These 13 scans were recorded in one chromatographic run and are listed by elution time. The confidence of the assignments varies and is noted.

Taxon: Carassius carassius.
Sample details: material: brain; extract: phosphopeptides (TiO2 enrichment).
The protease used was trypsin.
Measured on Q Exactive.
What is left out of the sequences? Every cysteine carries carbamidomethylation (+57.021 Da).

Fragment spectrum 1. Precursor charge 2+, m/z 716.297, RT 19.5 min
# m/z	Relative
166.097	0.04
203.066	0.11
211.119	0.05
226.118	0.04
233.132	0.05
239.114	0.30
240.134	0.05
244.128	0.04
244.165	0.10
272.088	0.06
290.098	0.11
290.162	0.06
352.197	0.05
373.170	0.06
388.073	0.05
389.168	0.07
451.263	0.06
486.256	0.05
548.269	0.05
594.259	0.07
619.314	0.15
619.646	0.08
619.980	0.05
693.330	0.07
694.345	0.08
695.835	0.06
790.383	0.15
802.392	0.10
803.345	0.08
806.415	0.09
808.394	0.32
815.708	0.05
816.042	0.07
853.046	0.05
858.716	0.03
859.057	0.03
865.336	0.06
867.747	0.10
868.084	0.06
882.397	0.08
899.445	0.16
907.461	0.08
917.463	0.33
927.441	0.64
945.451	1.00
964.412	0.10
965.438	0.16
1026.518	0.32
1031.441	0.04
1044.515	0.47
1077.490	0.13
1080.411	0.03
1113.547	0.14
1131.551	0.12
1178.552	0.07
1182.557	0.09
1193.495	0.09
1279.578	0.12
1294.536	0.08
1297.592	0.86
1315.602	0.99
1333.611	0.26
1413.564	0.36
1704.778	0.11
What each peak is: [(388.073, "y3 +SS(+79.97)D"), (1080.411, "y9"), (1193.495, "y10 +L"), (1294.536, "y11 +T"), (239.114, "b2 +HT"), (352.197, "b3 +L"), (451.263, "b4 +V"), (694.345, "b6 +NE"), (808.394, "b7 +N"), (945.451, "b8 +H"), (1044.515, "b9 +V"), (1131.551, "b10 +S"), (203.066, "y2-H3PO4"), (290.098, "y3-H3PO4"), (389.168, "y4-H3PO4"), (790.383, "b7-H2O"), (927.441, "b8-H2O"), (1026.518, "b9-H2O"), (1113.547, "b10-H2O"), (211.119, "a2"), (917.463, "a8")]
Assignment: HTLVNENHVSS(+79.97)D [95%] / HTLVNENHVS(+79.97)SD [5%]
Same sequence; the site is what is uncertain.
Elemental formula: C55H87N18O25P
Cleavages seen: 9 of 11
Protein match: Rabphilin-3A (LOC113051731, A0A6P6KH93)
Precursor neutral mass: 1430.579 Da
Peptide ends: one end was not made by the enzyme

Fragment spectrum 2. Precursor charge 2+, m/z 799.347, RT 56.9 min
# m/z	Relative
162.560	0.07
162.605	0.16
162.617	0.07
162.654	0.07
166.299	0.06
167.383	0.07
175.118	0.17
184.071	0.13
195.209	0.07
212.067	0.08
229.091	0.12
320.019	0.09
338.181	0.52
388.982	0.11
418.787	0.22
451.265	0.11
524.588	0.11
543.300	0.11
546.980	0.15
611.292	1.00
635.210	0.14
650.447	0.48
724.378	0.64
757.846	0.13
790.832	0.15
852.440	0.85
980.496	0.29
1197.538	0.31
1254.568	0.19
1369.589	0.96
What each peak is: [(175.118, "y1 +R"), (338.181, "y2 +Y"), (451.265, "y3 +L"), (611.292, "y4 +C"), (724.378, "y5 +L"), (852.440, "y6 +Q"), (980.496, "y7 +Q"), (1197.538, "y9 +GC"), (1254.568, "y10 +G"), (1369.589, "y11 +N(+0.98)"), (229.091, "b2 +NN"), (212.067, "b2-NH3"), (790.832, "p-NH3++")]
Assignment: NNN(+0.98)GGCQQLCLYR [90%]
Elemental formula: C63H100N22O23S2
Cleavages seen: 10 of 12
Precursor neutral mass: 1596.679 Da

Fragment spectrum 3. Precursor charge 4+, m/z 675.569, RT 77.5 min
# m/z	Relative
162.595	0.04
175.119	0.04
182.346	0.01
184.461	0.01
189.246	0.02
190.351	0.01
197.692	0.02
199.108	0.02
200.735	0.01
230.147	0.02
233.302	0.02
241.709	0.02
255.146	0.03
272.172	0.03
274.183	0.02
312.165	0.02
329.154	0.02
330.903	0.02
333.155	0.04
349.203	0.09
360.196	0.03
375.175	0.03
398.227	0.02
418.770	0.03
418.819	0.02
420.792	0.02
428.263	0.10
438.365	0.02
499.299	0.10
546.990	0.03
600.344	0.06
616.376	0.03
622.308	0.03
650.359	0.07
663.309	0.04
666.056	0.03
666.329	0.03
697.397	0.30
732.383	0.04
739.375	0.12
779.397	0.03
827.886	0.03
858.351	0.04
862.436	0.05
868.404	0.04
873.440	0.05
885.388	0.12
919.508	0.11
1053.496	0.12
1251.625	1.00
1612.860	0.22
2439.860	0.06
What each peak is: [(175.119, "y1 +R"), (272.172, "y2 +P"), (428.263, "y4 +GV"), (499.299, "y5 +A"), (600.344, "y6 +T"), (697.397, "y7 +P"), (349.203, "y7++"), (827.886, "y16++"), (885.388, "b16++"), (255.146, "y2-NH3")]
Assignment: NTSFSEHKLTTGVT(+79.97)EGMTPTAGVPR selected as M+1 [25%] / NTSFSEHKLTT(+79.97)GVTEGMTPTAGVPR selected as M+1 [15%] / NTSFSEHKLTTGVTEGMT(+79.97)PTAGVPR selected as M+1 [10%] / NTSFSEHKLT(+79.97)TGVTEGMTPTAGVPR selected as M+1 [10%] / other [40%]
Same sequence; the site is what is uncertain.
Precursor neutral mass: 2698.247 Da (M+1 peak)

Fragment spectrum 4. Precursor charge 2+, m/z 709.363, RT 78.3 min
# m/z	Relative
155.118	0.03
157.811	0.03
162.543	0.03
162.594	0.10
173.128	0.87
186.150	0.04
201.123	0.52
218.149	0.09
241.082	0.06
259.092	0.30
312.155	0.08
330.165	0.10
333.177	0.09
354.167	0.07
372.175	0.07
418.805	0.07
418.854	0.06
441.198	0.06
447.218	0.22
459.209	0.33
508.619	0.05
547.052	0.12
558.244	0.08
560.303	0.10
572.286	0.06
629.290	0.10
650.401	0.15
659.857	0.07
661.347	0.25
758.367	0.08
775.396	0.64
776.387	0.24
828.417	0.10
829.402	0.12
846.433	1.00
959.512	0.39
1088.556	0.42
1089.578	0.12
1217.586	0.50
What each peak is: [(218.149, "y2 +AK"), (333.177, "y3 +N(+0.98)"), (447.218, "y4 +N"), (560.303, "y5 +L"), (661.347, "y6 +T"), (775.396, "y7 +N"), (846.433, "y8 +A"), (959.512, "y9 +L"), (1088.556, "y10 +E"), (1217.586, "y11 +E"), (201.123, "b2 +SI"), (330.165, "b3 +E"), (459.209, "b4 +E"), (572.286, "b5 +L"), (758.367, "y7-NH3"), (828.417, "y8-H2O"), (829.402, "y8-NH3"), (312.155, "b3-H2O"), (441.198, "b4-H2O"), (173.128, "a2"), (241.082, "EE-H2O internal"), (259.092, "EE internal"), (354.167, "IEE-H2O internal"), (372.175, "IEE internal")]
Assignment: SIEELANTLNN(+0.98)AK [85%] / SIEELANTLN(+0.98)NAK [10%]
Same sequence; the site is what is uncertain.
Elemental formula: C59H100N16O24
Cleavages seen: 10 of 12
Precursor neutral mass: 1416.711 Da

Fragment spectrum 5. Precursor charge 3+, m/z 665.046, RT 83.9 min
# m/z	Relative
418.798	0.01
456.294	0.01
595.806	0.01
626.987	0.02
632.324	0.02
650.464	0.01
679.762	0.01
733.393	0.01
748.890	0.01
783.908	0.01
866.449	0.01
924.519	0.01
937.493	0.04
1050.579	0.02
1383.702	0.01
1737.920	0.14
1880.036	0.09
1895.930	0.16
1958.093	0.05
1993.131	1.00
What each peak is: [(866.449, "y8"), (937.493, "y9 +A"), (1050.579, "y10 +L"), (1383.702, "y13 +TTM"), (748.890, "y14++ +L"), (1737.920, "y17 +GAI"), (1880.036, "y18 +K(+14.02)"), (1993.131, "p")]
Assignment: LK(+14.02)GAILTTMLATRNFSGGK [40%] / other [60%]
Precursor neutral mass: 1992.116 Da

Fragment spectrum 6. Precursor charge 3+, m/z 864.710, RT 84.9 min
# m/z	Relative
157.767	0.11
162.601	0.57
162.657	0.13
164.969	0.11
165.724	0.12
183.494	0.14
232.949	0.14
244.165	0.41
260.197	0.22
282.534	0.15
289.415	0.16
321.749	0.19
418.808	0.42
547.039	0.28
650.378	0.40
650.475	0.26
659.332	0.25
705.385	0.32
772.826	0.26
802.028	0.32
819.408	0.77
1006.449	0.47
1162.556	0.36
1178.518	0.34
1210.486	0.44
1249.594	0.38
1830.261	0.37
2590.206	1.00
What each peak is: [(260.197, "y2 +LK"), (819.408, "y7"), (1162.556, "y10 +DDL"), (1249.594, "y11 +S"), (1006.449, "y19++"), (1210.486, "b12")]
Assignment: KVSPS(+79.97)PSSSSADMSDDLDTDEVLK selected as M+2 [40%] / KVS(+79.97)PSPSSSSADMSDDLDTDEVLK selected as M+2 [35%] / other [25%]
Same sequence; the site is what is uncertain.
Precursor neutral mass: 2591.108 Da (M+2 peak)

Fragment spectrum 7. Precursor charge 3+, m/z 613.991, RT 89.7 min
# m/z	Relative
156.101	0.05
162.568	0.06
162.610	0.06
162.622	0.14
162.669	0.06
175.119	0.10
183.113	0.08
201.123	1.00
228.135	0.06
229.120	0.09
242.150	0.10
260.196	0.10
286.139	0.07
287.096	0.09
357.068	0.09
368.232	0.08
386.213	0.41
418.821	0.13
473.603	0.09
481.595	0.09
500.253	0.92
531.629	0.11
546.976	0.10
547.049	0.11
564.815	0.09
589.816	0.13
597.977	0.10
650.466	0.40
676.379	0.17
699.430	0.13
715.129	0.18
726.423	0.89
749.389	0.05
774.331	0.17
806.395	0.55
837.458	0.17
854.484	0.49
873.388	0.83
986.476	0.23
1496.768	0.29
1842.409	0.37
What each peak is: [(175.119, "y1 +R"), (386.213, "y3 +PN"), (500.253, "y4 +N"), (726.423, "y6 +LL"), (854.484, "y7 +Q"), (749.389, "y13++"), (229.120, "b4++"), (774.331, "b7 +DDS"), (873.388, "b8 +V"), (986.476, "b9 +I"), (837.458, "y7-NH3"), (228.135, "LN internal"), (242.150, "IQ internal")]
Assignment: VKN(+0.98)NDDSVIQLLNPNR [50%] / VKNN(+0.98)DDSVIQLLNPNR [45%]
Same sequence; the site is what is uncertain.
Precursor neutral mass: 1838.951 Da

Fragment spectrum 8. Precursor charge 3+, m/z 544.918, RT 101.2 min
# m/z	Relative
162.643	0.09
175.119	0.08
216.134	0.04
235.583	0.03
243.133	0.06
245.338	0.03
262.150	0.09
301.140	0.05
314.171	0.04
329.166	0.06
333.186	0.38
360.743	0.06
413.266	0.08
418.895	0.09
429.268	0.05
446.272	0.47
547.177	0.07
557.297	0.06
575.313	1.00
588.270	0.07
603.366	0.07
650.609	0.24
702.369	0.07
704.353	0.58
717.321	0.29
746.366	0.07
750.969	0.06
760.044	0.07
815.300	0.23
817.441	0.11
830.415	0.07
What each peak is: [(175.119, "y1 +R"), (262.150, "y2 +S"), (333.186, "y3 +A"), (446.272, "y4 +L"), (575.313, "y5 +E"), (704.353, "y6 +E"), (817.441, "y7 +L"), (216.134, "b2 +SK"), (815.300, "b7"), (717.321, "b7-H3PO4"), (830.415, "b8-H3PO4"), (243.133, "EL internal"), (314.171, "AEL internal")]
Assignment: SKS(+79.97)MTAELEELASR selected as M+1 [50%] / S(+79.97)KSMTAELEELASR selected as M+1 [25%] / SKSMT(+79.97)AELEELASR selected as M+1 [20%]
Same sequence; the site is what is uncertain.
Precursor neutral mass: 1631.732 Da (M+1 peak)

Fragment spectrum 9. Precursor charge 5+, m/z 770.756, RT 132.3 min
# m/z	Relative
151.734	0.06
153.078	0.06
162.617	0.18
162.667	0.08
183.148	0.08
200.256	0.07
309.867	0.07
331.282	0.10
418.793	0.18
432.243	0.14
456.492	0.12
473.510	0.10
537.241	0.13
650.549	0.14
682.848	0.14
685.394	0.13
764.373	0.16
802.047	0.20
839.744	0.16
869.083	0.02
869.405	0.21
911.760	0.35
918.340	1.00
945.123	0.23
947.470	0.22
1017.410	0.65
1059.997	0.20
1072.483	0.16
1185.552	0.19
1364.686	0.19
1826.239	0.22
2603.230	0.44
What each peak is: [(432.243, "y4"), (1185.552, "y10"), (1059.997, "y18++"), (802.047, "y21+++ +DAV"), (839.744, "y22+++ +L"), (911.760, "y24+++ +ES"), (918.340, "b8"), (1017.410, "b9 +V")]
Assignment: KDDNNESDVVESLDAVYHTGTFVQIHEMQDLGDK selected as M+1 [90%]
Elemental formula: C163H250N44O62S
Cleavages seen: 8 of 33
Protein match: Lon protease homolog, mitochondrial (lonp1, A0A6P6M513)
Precursor neutral mass: 3848.744 Da (M+1 peak)

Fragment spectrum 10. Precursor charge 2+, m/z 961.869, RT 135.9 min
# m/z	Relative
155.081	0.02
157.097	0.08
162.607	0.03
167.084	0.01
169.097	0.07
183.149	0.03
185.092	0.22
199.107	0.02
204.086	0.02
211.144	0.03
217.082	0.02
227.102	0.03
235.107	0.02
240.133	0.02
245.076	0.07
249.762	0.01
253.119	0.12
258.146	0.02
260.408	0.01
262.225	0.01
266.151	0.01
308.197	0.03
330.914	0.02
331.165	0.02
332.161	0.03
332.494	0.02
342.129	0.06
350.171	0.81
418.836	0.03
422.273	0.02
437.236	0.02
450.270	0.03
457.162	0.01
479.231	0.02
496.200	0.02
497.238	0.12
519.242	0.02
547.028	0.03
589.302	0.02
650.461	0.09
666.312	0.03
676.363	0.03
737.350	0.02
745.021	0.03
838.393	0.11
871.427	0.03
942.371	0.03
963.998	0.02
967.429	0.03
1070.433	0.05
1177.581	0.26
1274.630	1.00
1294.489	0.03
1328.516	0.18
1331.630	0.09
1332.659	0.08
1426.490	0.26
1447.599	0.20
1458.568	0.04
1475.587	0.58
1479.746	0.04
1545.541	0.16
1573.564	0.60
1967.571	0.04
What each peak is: [(253.119, "y2 +SF"), (350.171, "y3 +P"), (497.238, "y4 +F"), (245.076, "b2 +DE"), (1426.490, "b11"), (1573.564, "b12 +F"), (235.107, "y2-H2O"), (332.161, "y3-H2O"), (479.231, "y4-H2O"), (942.371, "b8-H3PO4"), (1070.433, "b9-H3PO4"), (1328.516, "b11-H3PO4"), (1475.587, "b12-H3PO4"), (217.082, "a2"), (157.097, "PS-CO internal"), (185.092, "PS internal")]
Assignment: DELDDERS(+79.97)QEEFPSF [90%]
Elemental formula: C78H112N19O36P
Cleavages seen: 4 of 14
Precursor neutral mass: 1921.723 Da
Peptide ends: one end was not made by the enzyme

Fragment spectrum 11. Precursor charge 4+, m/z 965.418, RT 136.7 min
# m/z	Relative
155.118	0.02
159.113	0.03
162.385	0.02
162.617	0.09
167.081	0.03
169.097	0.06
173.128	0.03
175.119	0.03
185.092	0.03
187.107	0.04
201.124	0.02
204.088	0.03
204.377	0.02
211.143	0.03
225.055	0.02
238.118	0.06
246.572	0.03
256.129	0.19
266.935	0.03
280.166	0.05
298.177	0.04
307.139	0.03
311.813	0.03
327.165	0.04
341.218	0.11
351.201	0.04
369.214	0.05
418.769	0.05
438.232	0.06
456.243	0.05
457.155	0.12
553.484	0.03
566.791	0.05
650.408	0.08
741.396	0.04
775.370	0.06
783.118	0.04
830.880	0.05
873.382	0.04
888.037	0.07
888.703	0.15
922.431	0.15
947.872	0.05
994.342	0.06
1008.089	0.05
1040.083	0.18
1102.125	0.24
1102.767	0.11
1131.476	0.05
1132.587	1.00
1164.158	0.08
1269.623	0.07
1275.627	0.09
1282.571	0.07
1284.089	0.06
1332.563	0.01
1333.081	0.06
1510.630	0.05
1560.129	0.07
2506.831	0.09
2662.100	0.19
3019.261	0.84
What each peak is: [(175.119, "y1 +R"), (775.370, "y6"), (922.431, "y7 +F"), (1132.587, "y9 +PL"), (566.791, "y9++"), (1269.623, "y10 +H"), (2662.100, "y20"), (888.037, "y20+++"), (1040.083, "y24+++"), (1102.125, "y26+++ +SV"), (1164.158, "y28+++ +SV"), (169.097, "b2 +AP"), (256.129, "b3 +S"), (369.214, "b4 +I"), (456.243, "b5 +S"), (1282.571, "y20-H3PO4++"), (1510.630, "y24-H3PO4++"), (238.118, "b3-H2O"), (351.201, "b4-H2O"), (438.232, "b5-H2O"), (341.218, "a4"), (159.113, "SV-CO internal"), (167.081, "PS-H2O internal"), (173.128, "SI-CO internal"), (185.092, "PS internal"), (187.107, "SV internal"), (201.124, "SI internal"), (211.143, "PL internal"), (280.166, "PSI-H2O internal"), (298.177, "PSI internal"), (457.155, "PEDD internal")]
Assignment: APSISVSVPEDDPYHS(+79.97)DEEYYEHPLFSPEWTR [65%] / APSISVSVPEDDPYHSDEEY(+79.97)YEHPLFSPEWTR [10%] / APSISVSVPEDDPYHSDEEYY(+79.97)EHPLFSPEWTR [5%] / APSISVSVPEDDPY(+79.97)HSDEEYYEHPLFSPEWTR [5%] / other [15%]
Same sequence; the site is what is uncertain.
Precursor neutral mass: 3857.643 Da

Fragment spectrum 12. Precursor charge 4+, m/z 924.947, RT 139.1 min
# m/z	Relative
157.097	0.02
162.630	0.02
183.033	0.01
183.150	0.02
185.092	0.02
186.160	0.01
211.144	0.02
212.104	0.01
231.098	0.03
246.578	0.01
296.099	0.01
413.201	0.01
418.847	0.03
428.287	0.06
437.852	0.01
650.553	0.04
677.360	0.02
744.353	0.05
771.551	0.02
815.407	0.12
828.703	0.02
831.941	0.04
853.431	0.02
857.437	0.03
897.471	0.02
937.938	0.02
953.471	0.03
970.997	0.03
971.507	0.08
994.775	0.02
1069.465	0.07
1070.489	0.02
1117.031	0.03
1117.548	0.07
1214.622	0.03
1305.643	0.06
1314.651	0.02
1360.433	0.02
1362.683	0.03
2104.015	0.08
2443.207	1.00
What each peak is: [(428.287, "y4"), (2104.015, "y17"), (1117.031, "y18++ +E"), (2443.207, "y20 +PL"), (231.098, "b2 +TE"), (1069.465, "b9"), (1305.643, "y22-NH3++"), (413.201, "b4-H3PO4"), (744.353, "b7-H3PO4"), (857.437, "b8-H3PO4"), (157.097, "PS-CO internal"), (183.150, "PL-CO internal"), (185.092, "PS internal"), (211.144, "PL internal"), (212.104, "NP internal")]
Assignment: TELS(+79.97)PSFINPSPLEYFMNEEHPLEEEKPLAK selected as M+1 [75%] / TELSPS(+79.97)FINPSPLEYFMNEEHPLEEEKPLAK selected as M+1 [10%] / other [15%]
Same sequence; the site is what is uncertain.
Protein match: Microtubule-associated protein 1B-like (LOC113049537, A0A6P6K7B5)
Precursor neutral mass: 3695.759 Da (M+1 peak)

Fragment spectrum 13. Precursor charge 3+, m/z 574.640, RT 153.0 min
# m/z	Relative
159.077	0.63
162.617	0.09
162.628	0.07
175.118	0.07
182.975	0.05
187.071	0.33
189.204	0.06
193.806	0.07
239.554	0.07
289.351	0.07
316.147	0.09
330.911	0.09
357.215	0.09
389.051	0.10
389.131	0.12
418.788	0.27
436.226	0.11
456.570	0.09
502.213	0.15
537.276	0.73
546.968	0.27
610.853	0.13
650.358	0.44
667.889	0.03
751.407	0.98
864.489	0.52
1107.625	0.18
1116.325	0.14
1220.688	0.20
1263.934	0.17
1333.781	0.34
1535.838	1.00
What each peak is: [(175.118, "y1 +R"), (436.226, "y3 +FN"), (537.276, "y4 +T"), (650.358, "y5 +L"), (751.407, "y6 +T"), (864.489, "y7 +L"), (1107.625, "y9 +DK"), (1220.688, "y10 +I"), (610.853, "y10++"), (1333.781, "y11 +I"), (1535.838, "y13 +SD"), (187.071, "b2 +N(+0.98)A"), (389.131, "b4 +SD"), (502.213, "b5 +I"), (159.077, "a2"), (316.147, "SDI internal"), (357.215, "IDK internal")]
Assignment: N(+0.98)ASDIIDKLTLTFNR [95%]
Elemental formula: C75H124N20O26
Cleavages seen: 10 of 14
Protein match: ATP synthase subunit gamma (atp5f1c, A0A6P6LSF9)
Precursor neutral mass: 1720.898 Da